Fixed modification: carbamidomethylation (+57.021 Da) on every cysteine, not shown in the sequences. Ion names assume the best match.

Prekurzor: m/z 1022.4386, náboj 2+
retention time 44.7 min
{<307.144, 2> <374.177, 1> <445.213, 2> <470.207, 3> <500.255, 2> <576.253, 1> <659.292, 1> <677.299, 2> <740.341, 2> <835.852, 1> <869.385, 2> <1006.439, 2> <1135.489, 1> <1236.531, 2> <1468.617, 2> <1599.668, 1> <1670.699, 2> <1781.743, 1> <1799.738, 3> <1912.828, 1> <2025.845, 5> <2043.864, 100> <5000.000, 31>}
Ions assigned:
307.144 → y2
470.207 → y3
1468.617 → y12
1599.668 → y13
1670.699 → y14
835.852 → y14(2+)
1799.738 → y15
1912.828 → y16
374.177 → b3
445.213 → b4
576.253 → b5
677.299 → b6
1781.743 → y15-H2O
659.292 → b6-H2O
2043.864 → precursor
Proposed peptides: {"MLEAMTM[Oxidation]AEHEGQVYCK": 0.90, "MLEAMTMAEH[Oxidation]EGQVYCK": 0.10}
Formula: C84H134N22O29S4; Calculated mass: 2042.8570 Da; Bond coverage: 8 of 16; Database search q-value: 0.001; Precursor neutral mass: 2042.863 Da; Residues the ladder does not order: M7-V14, C16-K17

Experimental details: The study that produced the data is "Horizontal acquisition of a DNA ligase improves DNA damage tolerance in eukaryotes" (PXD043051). Material from Adineta vaga was analysed. Sample details: material: whole animal soluble protein extract. Peptides were generated by digestion with trypsin. Mass spectrometer: timsTOF Pro.